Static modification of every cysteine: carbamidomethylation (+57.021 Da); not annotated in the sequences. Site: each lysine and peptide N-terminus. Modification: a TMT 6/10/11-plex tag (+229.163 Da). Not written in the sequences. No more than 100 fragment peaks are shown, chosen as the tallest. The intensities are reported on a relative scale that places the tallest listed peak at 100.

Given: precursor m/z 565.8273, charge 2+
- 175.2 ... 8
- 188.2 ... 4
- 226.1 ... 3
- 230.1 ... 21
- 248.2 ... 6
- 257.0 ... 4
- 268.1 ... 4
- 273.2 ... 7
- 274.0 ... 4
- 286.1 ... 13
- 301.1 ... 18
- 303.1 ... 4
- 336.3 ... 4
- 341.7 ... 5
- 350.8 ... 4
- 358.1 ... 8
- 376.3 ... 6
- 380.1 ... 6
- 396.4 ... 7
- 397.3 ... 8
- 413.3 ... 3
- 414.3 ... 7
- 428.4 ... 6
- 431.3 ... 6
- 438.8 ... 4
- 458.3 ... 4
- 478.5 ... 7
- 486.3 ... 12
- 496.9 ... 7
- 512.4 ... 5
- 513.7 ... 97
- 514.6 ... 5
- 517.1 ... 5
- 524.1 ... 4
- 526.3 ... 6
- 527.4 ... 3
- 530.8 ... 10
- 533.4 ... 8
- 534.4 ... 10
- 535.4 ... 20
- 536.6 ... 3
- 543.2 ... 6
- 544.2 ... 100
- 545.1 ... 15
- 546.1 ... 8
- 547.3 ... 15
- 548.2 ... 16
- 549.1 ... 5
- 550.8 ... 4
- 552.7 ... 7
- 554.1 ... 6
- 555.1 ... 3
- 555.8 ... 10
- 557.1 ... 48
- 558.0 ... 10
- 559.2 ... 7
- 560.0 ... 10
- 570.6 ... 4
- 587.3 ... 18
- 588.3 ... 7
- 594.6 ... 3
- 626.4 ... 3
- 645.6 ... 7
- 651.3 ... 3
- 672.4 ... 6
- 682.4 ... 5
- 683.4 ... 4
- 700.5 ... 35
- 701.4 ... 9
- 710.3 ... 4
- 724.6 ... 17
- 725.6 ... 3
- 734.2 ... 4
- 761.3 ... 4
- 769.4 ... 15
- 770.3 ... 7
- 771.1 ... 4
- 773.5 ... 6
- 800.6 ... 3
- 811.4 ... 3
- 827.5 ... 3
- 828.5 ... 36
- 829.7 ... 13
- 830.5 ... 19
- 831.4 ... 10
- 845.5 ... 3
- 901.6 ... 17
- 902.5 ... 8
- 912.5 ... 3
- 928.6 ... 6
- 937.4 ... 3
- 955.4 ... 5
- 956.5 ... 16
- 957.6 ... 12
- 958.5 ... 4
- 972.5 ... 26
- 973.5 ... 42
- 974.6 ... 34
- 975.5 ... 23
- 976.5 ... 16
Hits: {"AGQTLQQR": "99%"}
Precursor error: -0.5 ppm
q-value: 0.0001
Organism: Homo sapiens
Precursor neutral mass: 1129.640 Da
Peak annotations: [(175.2, "y1+"), (303.1, "y2+"), (431.3, "y3+"), (544.2, "y4+"), (773.5, "y6+"), (830.5, "y7+"), (301.1, "b1+"), (486.3, "b3+"), (587.3, "b4+"), (700.5, "b5+"), (828.5, "b6+"), (956.5, "b7+"), (286.1, "y2-NH3+"), (682.4, "b5-H2O+"), (811.4, "b6-NH3+"), (273.2, "a1+"), (458.3, "a3+"), (557.1, "prec-H2O++"), (545.1, "y4+ 13C"), (588.3, "b4+ 13C"), (701.4, "b5+ 13C"), (829.7, "b6+ 13C"), (831.4, "y7+ 13C"), (957.6, "b7+ 13C")]

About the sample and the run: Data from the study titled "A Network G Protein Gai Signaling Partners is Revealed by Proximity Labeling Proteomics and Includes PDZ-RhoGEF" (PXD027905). Organism: Homo sapiens. The study used BioID2 proximity labeling in intact cells to find proteins that selectively interact with the GTP-bound (active) form of Gαi1. Biotinylated proteins from cells expressing BioID2-tagged Gαi1 constructs, including a constitutively active mutant, were compared by TMT 10-plex quantitative proteomics. All conditions are multiplexed in one pooled, fractionated sample. Proteins were digested with trypsin. Mass spectrometer: Orbitrap Fusion. Fragmentation method: CID. Fragments were measured at unit resolution, so match them within 0.5 m/z.